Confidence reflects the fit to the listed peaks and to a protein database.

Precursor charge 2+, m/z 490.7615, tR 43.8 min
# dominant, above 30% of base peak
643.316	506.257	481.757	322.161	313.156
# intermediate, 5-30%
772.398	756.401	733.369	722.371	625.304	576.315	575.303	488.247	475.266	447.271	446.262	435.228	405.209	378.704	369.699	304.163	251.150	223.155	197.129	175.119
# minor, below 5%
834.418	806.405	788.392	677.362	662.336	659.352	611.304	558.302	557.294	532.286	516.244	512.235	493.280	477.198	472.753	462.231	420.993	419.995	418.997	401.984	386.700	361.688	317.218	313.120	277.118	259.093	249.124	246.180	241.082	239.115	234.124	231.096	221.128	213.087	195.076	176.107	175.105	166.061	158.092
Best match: [-17.0265]-QILHTTER, almost certain, 99%
Mods: cyclisation to pyroglutamate on the N-terminus; Theoretical neutral mass: 979.5087 Da; Precursor mass error: -0.3 ppm; Intensity explained: 80%; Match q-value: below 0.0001; Organism: Aquifex aeolicus; Observed mass: 979.508 Da; Residues the ladder does not order: Q1-I2
Identified fragments:
175.119 y1
304.163 y2
405.209 y3
506.257 y4
643.316 y5
322.161 y5^2+
756.401 y6
378.704 y6^2+
475.266 b4
576.315 b5
677.362 b6
806.405 b7
158.092 y1-17
488.247 y4-18
625.304 y5-18
313.156 y5-18^2+
369.699 y6-18^2+
558.302 b5-18
659.352 b6-18
788.392 b7-18
197.129 a2
447.271 a4
481.757 precursor-18^2+
213.087 internal TE-18
223.155 internal LH-28
231.096 internal TE
239.115 internal HT
251.150 internal LH
Another precursor seems to contribute: EEFEEAVK/2 at m/z 490.73, with y2 246.180, b2 259.093, y3 317.218, y4 446.262, y5 575.303, y6 722.371

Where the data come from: Source species: Aquifex aeolicus. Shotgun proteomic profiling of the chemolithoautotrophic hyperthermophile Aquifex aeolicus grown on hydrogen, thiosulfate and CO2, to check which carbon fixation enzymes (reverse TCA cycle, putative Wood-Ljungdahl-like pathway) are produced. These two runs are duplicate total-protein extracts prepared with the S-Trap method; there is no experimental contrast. Conditions of this sample: strain: VF5; material: cells; medium: SME mineral medium with thiosulfate under H2/CO2; time: late exponential phase; extract: total protein extract (5% SDS), S-Trap digestion. Digestion protease: trypsin. Fragment spectra were generated by HCD and measured on Q Exactive.